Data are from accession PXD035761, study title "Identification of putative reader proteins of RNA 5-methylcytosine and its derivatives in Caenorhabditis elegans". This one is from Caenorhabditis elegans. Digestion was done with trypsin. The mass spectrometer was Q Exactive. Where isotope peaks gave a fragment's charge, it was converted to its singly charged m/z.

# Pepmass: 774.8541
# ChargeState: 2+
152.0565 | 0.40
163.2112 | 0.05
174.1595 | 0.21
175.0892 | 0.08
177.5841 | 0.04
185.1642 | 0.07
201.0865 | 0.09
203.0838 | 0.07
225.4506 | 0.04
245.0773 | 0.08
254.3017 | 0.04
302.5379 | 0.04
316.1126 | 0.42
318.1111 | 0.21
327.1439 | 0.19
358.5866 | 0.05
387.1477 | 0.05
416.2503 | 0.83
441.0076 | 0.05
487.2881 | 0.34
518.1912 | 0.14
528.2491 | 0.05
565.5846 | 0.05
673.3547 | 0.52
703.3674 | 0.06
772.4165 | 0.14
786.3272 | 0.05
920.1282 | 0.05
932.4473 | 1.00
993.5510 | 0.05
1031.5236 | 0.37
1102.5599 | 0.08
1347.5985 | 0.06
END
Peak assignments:
416.2503	y4
487.2881	y5
673.3547	y7
772.4165	y8
932.4473	y9
1031.5236	y10
1102.5599	y11
203.0838	b2
318.1111	b3
518.1912	b5
175.0892	a2
201.0865	internal EA
245.0773	internal DE
316.1126	internal ADE
387.1477	internal ADEA
Possible sequences:
1. MADEAVC(+57.02)VGEAPTAK, very strong
PTMs: carbamidomethylation on C7 | Calculated monoisotopic mass: 1547.6960 Da | Mass error: -1.5 ppm | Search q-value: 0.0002 | Protein: Propionyl-CoA carboxylase alpha chain, mitochondrial (pcca-1, Q19842) | Organism: Caenorhabditis elegans | Neutral mass: 1547.694 Da | Order not fixed by the main ion series: M1-A2, G9-E10, P12-K15